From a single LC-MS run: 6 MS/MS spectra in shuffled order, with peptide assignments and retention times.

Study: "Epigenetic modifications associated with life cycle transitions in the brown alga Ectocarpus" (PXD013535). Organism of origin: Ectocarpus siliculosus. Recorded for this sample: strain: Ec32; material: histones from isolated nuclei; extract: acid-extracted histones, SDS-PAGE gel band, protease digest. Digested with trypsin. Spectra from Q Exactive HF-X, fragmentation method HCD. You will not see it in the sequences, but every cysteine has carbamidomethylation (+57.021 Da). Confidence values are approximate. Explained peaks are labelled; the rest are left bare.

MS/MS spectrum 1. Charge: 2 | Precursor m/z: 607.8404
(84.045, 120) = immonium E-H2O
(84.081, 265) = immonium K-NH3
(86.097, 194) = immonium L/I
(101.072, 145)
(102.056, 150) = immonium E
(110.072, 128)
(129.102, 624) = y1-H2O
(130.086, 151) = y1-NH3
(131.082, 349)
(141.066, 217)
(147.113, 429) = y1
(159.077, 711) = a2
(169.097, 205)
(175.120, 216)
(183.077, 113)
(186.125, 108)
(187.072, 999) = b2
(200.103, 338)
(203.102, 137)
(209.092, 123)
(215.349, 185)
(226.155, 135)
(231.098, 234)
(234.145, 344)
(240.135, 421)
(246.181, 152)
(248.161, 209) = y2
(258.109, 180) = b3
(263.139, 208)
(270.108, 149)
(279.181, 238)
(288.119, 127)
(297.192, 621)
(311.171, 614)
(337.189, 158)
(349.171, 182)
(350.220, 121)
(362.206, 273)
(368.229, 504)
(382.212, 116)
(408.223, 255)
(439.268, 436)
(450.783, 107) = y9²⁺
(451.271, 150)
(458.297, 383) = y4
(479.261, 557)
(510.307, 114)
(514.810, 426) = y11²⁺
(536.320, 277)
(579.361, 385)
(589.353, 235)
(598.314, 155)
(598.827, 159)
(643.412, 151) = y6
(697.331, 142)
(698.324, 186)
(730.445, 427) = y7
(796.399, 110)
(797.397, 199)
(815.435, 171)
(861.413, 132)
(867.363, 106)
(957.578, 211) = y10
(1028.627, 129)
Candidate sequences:
#1 GEAGGLSGKPLTK | very high, 99%
Eluted at 25.5 min

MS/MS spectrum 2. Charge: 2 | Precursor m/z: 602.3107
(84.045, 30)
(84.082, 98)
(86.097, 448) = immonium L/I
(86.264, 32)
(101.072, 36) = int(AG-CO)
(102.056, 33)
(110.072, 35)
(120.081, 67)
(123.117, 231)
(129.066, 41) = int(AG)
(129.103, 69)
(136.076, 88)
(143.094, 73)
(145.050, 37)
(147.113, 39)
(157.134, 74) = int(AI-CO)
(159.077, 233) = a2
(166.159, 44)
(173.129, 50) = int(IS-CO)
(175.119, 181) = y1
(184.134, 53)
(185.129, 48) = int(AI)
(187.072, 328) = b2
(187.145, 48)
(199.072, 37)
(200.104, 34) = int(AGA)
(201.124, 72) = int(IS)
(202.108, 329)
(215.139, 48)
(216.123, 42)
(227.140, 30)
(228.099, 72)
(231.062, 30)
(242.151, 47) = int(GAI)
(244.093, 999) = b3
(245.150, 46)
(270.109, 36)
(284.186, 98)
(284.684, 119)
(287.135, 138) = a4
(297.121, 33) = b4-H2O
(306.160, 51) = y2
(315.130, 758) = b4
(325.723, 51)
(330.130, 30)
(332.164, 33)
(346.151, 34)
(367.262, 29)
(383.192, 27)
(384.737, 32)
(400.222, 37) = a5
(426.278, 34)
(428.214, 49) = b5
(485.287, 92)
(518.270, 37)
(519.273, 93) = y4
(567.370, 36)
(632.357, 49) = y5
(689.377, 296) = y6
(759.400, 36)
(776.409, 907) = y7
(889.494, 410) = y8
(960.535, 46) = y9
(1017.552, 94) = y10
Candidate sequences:
#1 DAGAISGLNVMR | very high, 99%
Eluted at 61.1 min

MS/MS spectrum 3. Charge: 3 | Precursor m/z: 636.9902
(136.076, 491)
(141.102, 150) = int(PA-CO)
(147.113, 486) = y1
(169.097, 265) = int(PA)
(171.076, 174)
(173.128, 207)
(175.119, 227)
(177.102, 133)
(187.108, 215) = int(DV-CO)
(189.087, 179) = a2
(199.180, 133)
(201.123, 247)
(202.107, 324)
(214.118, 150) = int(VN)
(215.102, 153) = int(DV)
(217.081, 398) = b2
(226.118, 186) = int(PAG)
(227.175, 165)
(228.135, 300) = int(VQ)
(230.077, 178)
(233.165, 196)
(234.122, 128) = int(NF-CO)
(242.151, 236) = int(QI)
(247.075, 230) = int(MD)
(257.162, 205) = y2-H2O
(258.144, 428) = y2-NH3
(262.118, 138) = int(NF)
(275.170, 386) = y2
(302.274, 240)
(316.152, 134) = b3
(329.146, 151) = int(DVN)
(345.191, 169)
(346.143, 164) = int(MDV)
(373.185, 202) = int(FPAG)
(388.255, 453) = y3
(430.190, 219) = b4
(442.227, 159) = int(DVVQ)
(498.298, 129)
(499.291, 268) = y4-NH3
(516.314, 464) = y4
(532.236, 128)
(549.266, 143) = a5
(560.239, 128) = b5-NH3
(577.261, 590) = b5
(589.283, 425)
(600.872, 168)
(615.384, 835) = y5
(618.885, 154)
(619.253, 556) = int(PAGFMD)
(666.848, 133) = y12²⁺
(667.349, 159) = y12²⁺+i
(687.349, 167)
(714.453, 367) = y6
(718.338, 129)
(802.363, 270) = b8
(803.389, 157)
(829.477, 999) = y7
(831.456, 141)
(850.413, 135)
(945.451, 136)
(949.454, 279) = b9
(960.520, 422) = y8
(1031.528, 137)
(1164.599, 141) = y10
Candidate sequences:
#1 TDVNFPAGFMDVVQIQK | very high, 99%
Eluted at 89.4 min

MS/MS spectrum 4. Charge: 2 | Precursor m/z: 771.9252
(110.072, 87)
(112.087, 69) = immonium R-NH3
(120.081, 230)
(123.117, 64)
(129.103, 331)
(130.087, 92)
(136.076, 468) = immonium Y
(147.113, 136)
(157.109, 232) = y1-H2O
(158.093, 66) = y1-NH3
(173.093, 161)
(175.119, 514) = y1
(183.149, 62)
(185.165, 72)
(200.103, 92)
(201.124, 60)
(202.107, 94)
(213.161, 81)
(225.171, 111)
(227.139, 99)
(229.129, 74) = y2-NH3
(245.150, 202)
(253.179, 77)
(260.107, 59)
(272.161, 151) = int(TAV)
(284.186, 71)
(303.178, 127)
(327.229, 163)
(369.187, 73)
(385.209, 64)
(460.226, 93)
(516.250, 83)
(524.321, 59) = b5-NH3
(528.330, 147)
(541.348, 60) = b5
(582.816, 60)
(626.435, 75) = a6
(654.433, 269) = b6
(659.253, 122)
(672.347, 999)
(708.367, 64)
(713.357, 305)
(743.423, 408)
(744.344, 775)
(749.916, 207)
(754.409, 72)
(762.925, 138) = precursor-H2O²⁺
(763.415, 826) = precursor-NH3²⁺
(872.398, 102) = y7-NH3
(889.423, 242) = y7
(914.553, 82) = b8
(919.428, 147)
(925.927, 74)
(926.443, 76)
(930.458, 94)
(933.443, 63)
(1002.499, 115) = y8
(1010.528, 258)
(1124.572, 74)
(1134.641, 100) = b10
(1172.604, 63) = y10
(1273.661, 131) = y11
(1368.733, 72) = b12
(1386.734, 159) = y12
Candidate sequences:
#1 RITAVIPYYGYAR | very high, 99%
Eluted at 56.1 min

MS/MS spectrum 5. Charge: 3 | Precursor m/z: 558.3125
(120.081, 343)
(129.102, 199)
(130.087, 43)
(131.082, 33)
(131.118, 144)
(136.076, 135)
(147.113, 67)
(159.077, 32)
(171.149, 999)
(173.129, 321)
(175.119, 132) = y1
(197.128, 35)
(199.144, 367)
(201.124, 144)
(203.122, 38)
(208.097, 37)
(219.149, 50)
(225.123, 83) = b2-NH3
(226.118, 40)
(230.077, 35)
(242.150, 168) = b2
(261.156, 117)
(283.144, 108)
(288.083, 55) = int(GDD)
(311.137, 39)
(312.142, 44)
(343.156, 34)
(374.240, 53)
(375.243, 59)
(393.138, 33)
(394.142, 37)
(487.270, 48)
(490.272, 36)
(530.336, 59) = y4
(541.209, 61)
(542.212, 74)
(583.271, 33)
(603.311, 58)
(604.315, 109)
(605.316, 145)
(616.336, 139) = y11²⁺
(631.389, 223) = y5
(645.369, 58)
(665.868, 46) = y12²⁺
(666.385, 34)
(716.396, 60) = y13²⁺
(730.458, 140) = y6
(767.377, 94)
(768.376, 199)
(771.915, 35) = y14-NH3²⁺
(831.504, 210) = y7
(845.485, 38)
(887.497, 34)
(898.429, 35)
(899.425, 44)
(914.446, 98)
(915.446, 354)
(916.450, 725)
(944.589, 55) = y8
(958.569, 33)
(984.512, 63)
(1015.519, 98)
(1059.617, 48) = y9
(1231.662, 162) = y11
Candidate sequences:
#1 IQTVGDDLTVTNIKR | very high, 99%
Eluted at 48.8 min

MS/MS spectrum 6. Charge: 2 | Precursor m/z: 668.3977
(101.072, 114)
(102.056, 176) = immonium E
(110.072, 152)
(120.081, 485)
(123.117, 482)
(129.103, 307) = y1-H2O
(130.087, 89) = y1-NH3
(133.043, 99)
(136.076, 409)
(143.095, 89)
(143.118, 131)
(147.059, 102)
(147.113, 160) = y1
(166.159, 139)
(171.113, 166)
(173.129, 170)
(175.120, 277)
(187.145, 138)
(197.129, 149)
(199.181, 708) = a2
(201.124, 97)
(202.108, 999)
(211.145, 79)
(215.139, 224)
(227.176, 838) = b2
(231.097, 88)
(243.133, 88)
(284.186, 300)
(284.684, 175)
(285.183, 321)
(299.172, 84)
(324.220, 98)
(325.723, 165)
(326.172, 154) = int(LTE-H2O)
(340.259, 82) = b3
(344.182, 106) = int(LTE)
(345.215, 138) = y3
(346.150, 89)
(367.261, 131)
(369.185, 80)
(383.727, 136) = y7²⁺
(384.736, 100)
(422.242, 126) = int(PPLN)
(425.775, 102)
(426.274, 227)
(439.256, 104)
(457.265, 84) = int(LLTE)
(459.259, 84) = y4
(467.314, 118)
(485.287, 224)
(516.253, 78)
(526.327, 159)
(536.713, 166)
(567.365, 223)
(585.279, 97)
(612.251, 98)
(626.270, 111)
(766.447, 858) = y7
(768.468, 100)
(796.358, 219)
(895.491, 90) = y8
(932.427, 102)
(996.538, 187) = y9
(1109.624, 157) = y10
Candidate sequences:
#1 ILLTEPPLNPTK | very high, 99%
Eluted at 62.6 min